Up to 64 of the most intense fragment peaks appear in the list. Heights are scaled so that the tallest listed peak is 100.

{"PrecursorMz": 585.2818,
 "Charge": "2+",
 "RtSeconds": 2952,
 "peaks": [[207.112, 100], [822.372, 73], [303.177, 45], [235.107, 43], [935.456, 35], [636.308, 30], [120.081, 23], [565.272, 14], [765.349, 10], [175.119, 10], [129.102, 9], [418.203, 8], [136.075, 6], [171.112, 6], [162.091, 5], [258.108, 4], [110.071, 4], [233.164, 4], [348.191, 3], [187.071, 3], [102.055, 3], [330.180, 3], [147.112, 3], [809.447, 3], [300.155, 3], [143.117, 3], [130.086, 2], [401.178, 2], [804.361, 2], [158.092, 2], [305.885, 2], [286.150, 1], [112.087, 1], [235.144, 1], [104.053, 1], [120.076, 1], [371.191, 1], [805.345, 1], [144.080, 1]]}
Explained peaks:
m/z 207.112: a2
m/z 822.372: y8
m/z 303.177: y3
m/z 235.107: b2
m/z 935.456: y9
m/z 636.308: y6
m/z 120.081: Imm-F
m/z 565.272: y5
m/z 765.349: y7
m/z 175.119: y1
m/z 418.203: y4
m/z 171.112: LG internal
m/z 258.108: GEA internal
m/z 348.191: b3
m/z 187.071: GE internal
m/z 102.055: Imm-E
m/z 330.180: b3-H2O
m/z 300.155: LGE internal
m/z 143.117: LG-CO internal
m/z 401.178: y4-NH3
m/z 804.361: y8-H2O
m/z 158.092: y1-NH3
m/z 286.150: y3-NH3
m/z 112.087: Imm-R-NH3
m/z 371.191: LGEA internal
m/z 805.345: y8-NH3
Likeliest peptide: SFLGEAFDGAR - 0.99
Modified residues: none
Elemental formula: C52H76N14O17
Monoisotopic mass: 1168.5513 Da
Matched intensity: 91%
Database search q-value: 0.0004
Observed mass: 1168.549 Da
Order not fixed by the main ion series: S1-F2, G9-A10

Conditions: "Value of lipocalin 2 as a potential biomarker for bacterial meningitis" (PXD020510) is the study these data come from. Derived from Homo sapiens. Experimental condition: material: cerebrospinal fluid. The sample was digested using trypsin. Analysis was carried out on Q Exactive HF.